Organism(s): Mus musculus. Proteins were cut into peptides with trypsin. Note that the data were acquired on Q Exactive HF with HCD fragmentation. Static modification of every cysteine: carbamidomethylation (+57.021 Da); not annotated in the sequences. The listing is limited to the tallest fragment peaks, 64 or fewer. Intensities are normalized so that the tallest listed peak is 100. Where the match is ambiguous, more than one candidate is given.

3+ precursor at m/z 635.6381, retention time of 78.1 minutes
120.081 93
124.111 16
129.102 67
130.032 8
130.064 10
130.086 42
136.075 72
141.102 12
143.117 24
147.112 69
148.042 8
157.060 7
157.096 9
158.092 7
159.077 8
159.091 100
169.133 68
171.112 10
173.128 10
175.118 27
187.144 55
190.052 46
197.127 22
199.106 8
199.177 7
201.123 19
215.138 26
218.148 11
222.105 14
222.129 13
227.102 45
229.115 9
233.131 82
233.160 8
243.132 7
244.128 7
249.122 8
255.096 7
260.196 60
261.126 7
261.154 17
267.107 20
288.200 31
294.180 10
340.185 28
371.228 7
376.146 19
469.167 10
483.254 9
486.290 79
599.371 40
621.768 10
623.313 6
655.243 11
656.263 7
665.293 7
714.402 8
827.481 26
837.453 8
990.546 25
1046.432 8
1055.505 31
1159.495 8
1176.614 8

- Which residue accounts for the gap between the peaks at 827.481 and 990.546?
  The observed gap, 163.065, agrees with the residue mass of tyrosine (Y), 163.063.

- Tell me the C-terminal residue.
  Lysine, K.

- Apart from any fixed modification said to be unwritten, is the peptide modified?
  Yes, specifically oxidation on M1.

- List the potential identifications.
  M(ox)ISDEHWYLDLPELK (confident)

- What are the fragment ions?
  129.102 (y1-H2O), 130.086 (y1-NH3), 136.075 (Y immonium), 147.112 (y1), 159.091 (W immonium), 173.128 (int(IS-CO)), 197.127 (b2-CH4SO), 199.106 (int(PE-CO)), 201.123 (int(IS)), 215.138 (int(EL-CO)), 227.102 (int(PE)), 229.115 (int(LD)), 233.131 (a2), 243.132 (int(EL)), 260.196 (y2), 261.126 (b2), 267.107 (int(EH)), 340.185 (int(LPE)), 371.228 (y3-H2O), 469.167 (int(SDEH)), 486.290 (y4), 599.371 (y5), 714.402 (y6), 827.481 (y7), 990.546 (y8), 1176.614 (y9)

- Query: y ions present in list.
  y1, y2, y4, y5, y6, y7, y8 and y9.